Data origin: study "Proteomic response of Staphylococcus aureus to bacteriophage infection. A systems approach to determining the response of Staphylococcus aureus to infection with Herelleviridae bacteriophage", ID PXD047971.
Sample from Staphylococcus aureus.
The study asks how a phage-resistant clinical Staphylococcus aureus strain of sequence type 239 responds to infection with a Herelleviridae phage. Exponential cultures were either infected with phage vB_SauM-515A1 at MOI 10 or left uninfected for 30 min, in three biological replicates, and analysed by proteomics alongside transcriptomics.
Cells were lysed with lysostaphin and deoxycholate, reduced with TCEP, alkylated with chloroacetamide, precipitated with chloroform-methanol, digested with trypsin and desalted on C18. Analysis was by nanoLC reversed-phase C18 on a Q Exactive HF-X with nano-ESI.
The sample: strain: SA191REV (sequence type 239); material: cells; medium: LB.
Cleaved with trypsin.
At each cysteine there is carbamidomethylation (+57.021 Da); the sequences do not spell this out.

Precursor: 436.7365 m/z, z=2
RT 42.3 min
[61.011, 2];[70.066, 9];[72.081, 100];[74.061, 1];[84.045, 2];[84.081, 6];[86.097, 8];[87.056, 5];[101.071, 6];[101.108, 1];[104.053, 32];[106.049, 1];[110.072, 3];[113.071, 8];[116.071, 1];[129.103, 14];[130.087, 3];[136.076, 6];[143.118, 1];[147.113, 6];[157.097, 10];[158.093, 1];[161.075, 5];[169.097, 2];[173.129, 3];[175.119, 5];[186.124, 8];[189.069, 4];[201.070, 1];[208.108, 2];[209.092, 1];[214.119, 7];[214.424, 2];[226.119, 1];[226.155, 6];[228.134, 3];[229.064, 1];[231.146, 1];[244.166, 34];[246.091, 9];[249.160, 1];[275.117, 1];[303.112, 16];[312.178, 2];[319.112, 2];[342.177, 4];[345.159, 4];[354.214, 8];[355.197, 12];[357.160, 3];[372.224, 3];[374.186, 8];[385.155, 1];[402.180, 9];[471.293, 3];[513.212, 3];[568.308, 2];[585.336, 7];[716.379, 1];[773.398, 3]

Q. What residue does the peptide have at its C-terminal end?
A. That is lysine (K).

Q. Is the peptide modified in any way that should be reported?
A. No, there is none to report.

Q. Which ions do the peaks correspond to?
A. 147.113: y1 +K | 244.166: y2 +P | 372.224: y3 +Q | 471.293: y4 +V | 585.336: y5 +N | 716.379: y6 +M | 773.398: y7 +G | 157.097: b2 +VG | 402.180: b4 +MN | 130.087: y1-17 | 226.155: y2-18 | 354.214: y3-18 | 355.197: y3-17 | 568.308: y5-17 | 385.155: b4-17 | 129.103: a2 | 374.186: a4 | 161.075: GM-28 internal | 186.124: NV-28 internal | 189.069: GM internal | 214.119: NV internal | 226.119: QP internal | 228.134: VQ internal | 246.091: MN internal | 303.112: GMN internal | 342.177: NVQ internal | 345.159: MNV internal | 70.066: immonium P | 72.081: immonium V | 84.045: immonium Q-17 | 84.081: immonium K-17 | 87.056: immonium N | 101.071: immonium Q | 101.108: immonium K | 104.053: immonium M

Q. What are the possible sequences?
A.
  VGMNVQPK (high, 99%)

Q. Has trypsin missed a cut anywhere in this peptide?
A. No site was missed.

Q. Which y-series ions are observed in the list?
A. y1, y2, y3, y4, y5, y6 and y7.

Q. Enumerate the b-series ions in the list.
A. b2 and b4.